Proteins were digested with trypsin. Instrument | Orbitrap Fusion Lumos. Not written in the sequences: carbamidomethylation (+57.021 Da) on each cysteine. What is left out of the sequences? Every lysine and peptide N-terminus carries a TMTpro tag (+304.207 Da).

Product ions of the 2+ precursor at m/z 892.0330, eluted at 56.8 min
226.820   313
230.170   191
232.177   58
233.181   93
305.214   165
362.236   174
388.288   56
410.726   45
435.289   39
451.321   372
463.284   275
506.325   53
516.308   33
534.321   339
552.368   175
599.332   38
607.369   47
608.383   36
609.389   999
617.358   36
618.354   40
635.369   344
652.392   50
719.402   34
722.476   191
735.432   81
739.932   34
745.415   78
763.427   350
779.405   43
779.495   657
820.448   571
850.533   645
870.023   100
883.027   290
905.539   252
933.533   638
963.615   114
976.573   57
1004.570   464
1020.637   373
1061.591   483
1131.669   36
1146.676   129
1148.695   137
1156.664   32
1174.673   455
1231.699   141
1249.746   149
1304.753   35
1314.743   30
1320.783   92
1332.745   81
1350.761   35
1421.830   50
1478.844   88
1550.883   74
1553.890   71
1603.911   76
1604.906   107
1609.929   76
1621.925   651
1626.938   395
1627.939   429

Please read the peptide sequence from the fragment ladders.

The precursor's neutral mass is 1782.051 Da, given m/z 892.0330 and charge 2+.

y ions read from the C-terminal end; the starting point is water plus a proton (19.018):
y1 451.321: +432.303 = K(+304.21)
y2 552.368: +101.047 = T
y3 609.389: +57.021 = G
y4 722.476: +113.087 = L/I
y5 779.495: +57.019 = G
y6 850.533: +71.038 = A
y7 963.615: +113.082 = L/I
y8 1020.637: +57.022 = G
y9 1148.695: +128.058 = Q
y10 1249.746: +101.051 = T
y11 1320.783: +71.037 = A
y12 1421.830: +101.047 = T
Remainder from the last y ion to MH+: 361.23 = G with the terminal +304.21

For the b series, read from the N-terminus and start from a proton (1.007):
b1 362.236: +361.229 = G with the terminal +304.21
b2 463.284: +101.048 = T
b3 534.321: +71.037 = A
b4 635.369: +101.048 = T
b5 763.427: +128.058 = Q
b6 820.448: +57.021 = G
b7 933.533: +113.085 = L/I
b8 1004.570: +71.037 = A
b9 1061.591: +57.021 = G
b10 1174.673: +113.082 = L/I
b11 1231.699: +57.026 = G
b12 1332.745: +101.046 = T
Last b ion to whole peptide (MH+, less water): 432.30 = K(+304.21)

The matched peptide is GTATQGIAGIGTK, calculated mass 1782.050 Da. The mass differences alone cannot distinguish L from I.

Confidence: confident
What each peak is:
- 609.389: y3
- 779.495: y5
- 850.533: y6
- 933.533: b7
- 820.448: b6
- 1061.591: b9
- 1004.570: b8
- 1174.673: b10
- 1020.637: y8
- 451.321: y1
- 763.427: b5
- 635.369: b4
- 534.321: b3
- 883.027: precursor-H2O²⁺
- 463.284: b2
- 905.539: a7
- 722.476: y4
- 552.368: y2
- 362.236: b1
- 305.214: cleaved tag
- 1249.746: y10
- 1231.699: b11
- 1148.695: y9
- 1146.676: a10
- 963.615: y7
- 1320.783: y11
- 735.432: a5
- 1332.745: b12
- 745.415: b5-H2O
- 976.573: a8
- 506.325: a3
- 1421.830: y12
- 607.369: a4
- 435.289: a2
- 617.358: b4-H2O
- 1131.669: y9-NH3
- 1304.753: a12
- 516.308: b3-H2O
- 1156.664: b10-H2O
- 1314.743: b12-H2O